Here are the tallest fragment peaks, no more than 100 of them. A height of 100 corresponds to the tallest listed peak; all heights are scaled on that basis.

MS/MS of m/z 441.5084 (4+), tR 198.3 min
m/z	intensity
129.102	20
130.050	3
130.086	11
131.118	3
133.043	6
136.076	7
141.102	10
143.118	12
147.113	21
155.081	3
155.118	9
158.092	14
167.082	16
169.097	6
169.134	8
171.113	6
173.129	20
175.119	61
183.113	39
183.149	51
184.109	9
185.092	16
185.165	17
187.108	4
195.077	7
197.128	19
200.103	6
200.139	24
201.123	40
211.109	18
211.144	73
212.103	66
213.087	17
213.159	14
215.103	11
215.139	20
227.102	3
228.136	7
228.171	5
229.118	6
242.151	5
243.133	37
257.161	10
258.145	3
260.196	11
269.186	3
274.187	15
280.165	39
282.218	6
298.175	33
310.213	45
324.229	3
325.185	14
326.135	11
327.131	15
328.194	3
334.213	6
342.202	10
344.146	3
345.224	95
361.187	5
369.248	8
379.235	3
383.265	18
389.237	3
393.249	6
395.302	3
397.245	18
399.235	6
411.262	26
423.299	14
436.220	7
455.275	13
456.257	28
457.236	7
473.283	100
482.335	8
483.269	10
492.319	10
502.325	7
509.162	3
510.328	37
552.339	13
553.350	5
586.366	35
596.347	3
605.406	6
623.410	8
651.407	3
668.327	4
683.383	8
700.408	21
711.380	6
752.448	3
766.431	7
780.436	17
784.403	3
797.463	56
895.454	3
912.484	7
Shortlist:
1. LSPLVLEVDPNIQAVR (99%)
Molecular formula: C79H135N21O24; Monoisotopic mass: 1761.9989 Da; Precursor error: +3.2 ppm; Matched intensity: 84%; Protein match: Keratin, type II cytoskeletal 8 (KRT8, P05787); Location: 73-88; Taxon: Homo sapiens; Observed mass: 1762.004 Da
Identified fragments:
143.118	internal AV-CO
158.092	y1-NH3
167.082	internal SP-H2O
171.113	internal AV
173.129	a2
175.119	y1
183.113	b2-H2O
183.149	internal PL-CO
184.109	internal PN-CO
185.092	internal SP
185.165	internal LV-CO
187.108	internal VD-CO
200.103	internal QA
200.139	internal NI-CO
201.123	b2
211.109	internal EV-H2O
211.144	internal PL
212.103	internal PN
213.087	internal DP
213.159	internal LV
215.103	internal VD
215.139	internal LE-CO
228.136	internal NI
229.118	internal EV
242.151	internal IQ
243.133	internal LE
257.161	y2-NH3
274.187	y2
280.165	b3-H2O
298.175	b3
310.213	internal PLV
325.185	internal PNI
326.135	internal EVD-H2O
327.131	internal DPN
328.194	y3-NH3
342.202	internal VLE
344.146	internal EVD
345.224	y3
383.265	a4
393.249	b4-H2O
397.245	internal SPLV
399.235	y7 2+
411.262	b4
423.299	internal PLVL
455.275	y4-H2O
456.257	y4-NH3
473.283	y4
482.335	a5
492.319	b5-H2O
510.328	b5
552.339	internal PLVLE
586.366	y5
605.406	b6-H2O
623.410	b6
651.407	internal PLVLEV
683.383	y6-NH3
700.408	y6
752.448	b7
780.436	y7-NH3
797.463	y7
912.484	y8

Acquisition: The sample was sourced from Homo sapiens. Conditions of this sample: material: cell line; strain: JHOS4. Fragmentation technique: HCD.